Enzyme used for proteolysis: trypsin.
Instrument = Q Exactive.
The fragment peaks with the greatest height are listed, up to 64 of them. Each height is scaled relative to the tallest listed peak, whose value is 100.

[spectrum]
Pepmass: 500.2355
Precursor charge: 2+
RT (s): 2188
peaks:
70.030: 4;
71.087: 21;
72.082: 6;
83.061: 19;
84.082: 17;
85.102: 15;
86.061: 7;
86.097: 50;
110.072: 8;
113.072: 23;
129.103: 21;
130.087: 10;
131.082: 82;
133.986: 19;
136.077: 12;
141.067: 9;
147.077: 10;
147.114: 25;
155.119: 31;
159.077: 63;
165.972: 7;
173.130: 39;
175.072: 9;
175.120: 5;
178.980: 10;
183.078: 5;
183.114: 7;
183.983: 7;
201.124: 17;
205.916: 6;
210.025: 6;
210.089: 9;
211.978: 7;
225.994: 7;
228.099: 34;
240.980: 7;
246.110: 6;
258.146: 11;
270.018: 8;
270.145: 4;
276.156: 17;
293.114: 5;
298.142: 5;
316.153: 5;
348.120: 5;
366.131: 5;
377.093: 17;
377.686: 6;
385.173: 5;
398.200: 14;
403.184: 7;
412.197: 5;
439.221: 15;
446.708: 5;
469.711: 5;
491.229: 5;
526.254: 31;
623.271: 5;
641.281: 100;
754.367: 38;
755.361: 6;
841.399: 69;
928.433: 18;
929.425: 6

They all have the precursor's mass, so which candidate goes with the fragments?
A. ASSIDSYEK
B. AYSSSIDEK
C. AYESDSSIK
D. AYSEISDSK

It's A: ASSIDSYEK. Count the b and y ions that match: 11 for A, 3 for B, 2 for C and 2 for D.

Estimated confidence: high
Annotated peaks: y1 +K (147.11), y2 +E (276.16), y3 +Y (439.22), y4 +S (526.25), y5 +D (641.28), y6 +I (754.37), y6(2+) (377.69), y7 +S (841.40), y8 +S (928.43), b2 +AS (159.08), b3 +S (246.11), y1-H2O (129.10), y1-NH3 (130.09), y2-H2O (258.15), y5-H2O (623.27), y7-H2O(2+) (412.20), b2-H2O (141.07), b3-H2O (228.10), a2 (131.08), precursor-H2O(2+) (491.23), int SS-CO (147.08), int SI-CO (173.13), int SS (175.07), int SI-H2O (183.11), int SI (201.12), int YE (293.11), int SID-H2O (298.14), int SID (316.15), int DSY-H2O (348.12), int DSY (366.13), int SSID (403.18), immonium K-NH3 (84.08), immonium L/I (86.10), immonium Y (136.08)